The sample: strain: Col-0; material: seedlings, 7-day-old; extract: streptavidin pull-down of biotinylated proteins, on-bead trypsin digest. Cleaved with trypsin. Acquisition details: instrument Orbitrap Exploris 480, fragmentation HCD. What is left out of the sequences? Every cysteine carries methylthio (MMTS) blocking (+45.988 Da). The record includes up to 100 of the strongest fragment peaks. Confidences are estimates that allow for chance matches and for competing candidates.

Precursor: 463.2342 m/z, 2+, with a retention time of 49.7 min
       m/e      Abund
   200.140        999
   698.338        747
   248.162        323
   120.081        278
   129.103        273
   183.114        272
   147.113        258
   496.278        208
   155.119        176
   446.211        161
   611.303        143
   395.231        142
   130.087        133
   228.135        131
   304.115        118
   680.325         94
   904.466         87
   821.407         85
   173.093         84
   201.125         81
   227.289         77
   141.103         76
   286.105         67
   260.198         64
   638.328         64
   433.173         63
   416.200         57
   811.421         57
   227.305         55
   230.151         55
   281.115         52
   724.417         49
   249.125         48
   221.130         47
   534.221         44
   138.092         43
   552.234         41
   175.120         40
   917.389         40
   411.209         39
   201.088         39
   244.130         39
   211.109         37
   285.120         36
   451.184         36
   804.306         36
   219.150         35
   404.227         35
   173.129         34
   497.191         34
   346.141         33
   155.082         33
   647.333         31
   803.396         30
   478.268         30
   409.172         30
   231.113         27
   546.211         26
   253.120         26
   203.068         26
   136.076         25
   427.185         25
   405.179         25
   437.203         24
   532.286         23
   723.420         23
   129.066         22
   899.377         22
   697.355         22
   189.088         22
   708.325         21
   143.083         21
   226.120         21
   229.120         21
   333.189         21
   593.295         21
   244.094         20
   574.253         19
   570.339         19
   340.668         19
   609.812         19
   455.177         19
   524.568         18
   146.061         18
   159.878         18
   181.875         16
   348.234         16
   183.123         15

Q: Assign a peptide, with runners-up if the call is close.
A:
- NLSDTFTK, very strong

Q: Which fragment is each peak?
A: y1 at 147.113 | y2 at 248.162 | y3 at 395.231 | y4 at 496.278 | y5 at 611.303 | y6 at 698.338 | y7 at 811.421 | b2 at 228.135 | y1-H2O at 129.103 | y1-NH3 at 130.087 | y2-H2O at 230.151 | y4-H2O at 478.268 | y5-H2O at 593.295 | y6-H2O at 680.325 | y6-H2O(2+) at 340.668 | b2-NH3 at 211.109 | a2 at 200.140 | LS-CO internal at 173.129 | LS-H2O internal at 183.114 | LS internal at 201.125 | SD internal at 203.068 | TF-CO internal at 221.130 | TF-H2O internal at 231.113 | TF internal at 249.125 | SDT-H2O internal at 286.105 | SDT internal at 304.115 | SDTF internal at 451.184 | immonium F at 120.081

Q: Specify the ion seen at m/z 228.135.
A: The m/z 228.135 peak is b2, meaning the first 2 residues (NL), charge 1+.

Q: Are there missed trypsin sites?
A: No.